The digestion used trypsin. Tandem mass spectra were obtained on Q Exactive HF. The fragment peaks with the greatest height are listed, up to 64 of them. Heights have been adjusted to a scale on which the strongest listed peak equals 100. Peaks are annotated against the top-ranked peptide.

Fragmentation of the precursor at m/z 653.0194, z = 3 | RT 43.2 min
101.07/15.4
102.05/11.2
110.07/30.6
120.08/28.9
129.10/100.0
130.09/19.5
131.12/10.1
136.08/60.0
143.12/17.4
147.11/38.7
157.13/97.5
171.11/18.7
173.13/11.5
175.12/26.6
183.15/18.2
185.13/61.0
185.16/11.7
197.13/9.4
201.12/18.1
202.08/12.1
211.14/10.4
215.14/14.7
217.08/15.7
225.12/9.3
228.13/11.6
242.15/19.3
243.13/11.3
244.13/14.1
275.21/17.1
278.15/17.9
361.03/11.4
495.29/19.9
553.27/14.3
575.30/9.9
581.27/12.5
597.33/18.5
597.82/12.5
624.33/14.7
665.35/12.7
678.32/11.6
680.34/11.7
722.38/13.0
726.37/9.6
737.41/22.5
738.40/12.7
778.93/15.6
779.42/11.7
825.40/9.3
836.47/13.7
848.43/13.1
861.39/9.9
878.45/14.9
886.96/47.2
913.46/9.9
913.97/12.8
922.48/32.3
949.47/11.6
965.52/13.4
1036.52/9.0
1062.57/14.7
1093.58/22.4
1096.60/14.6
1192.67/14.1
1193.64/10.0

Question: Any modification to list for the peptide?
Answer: No, none.

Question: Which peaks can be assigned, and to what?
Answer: 129.10 -> y(1)-H2O, 157.13 -> a(2), 185.13 -> b(2), 136.08 -> imm. Y, 886.96 -> y(15)^2, 147.11 -> y(1), 922.48 -> y(16)^2, 110.07 -> imm. H, 737.41 -> y(6), 1093.58 -> y(9), 495.29 -> y(4), 130.09 -> y(1)-NH3, 275.21 -> y(2), 217.08 -> SE internal, 778.93 -> y(13)^2, 101.07 -> imm. Q, 878.45 -> y(15)-NH3^2, 215.14 -> EL-CO internal, 624.33 -> y(5), 1192.67 -> y(10), 836.47 -> y(7), 965.52 -> y(8), 722.38 -> y(12)^2, 913.97 -> y(16)-NH3^2, 665.35 -> y(11)^2, 228.13 -> LN internal, 243.13 -> EL internal, 102.05 -> imm. E, 913.46 -> y(16)-H2O^2, 225.12 -> EL-H2O internal

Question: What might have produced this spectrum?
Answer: LASELNHVQEVLEGYKK
Confidence: high
Also possible: none

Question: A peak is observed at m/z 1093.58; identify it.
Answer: m/z 1093.58 is due to y(9), that is, the last 9 residues (QEVLEGYKK), charge 1+.

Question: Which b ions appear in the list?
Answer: b2.

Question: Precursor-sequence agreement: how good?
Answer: Calculated m/z 653.0178 implies an error of +2.4 ppm.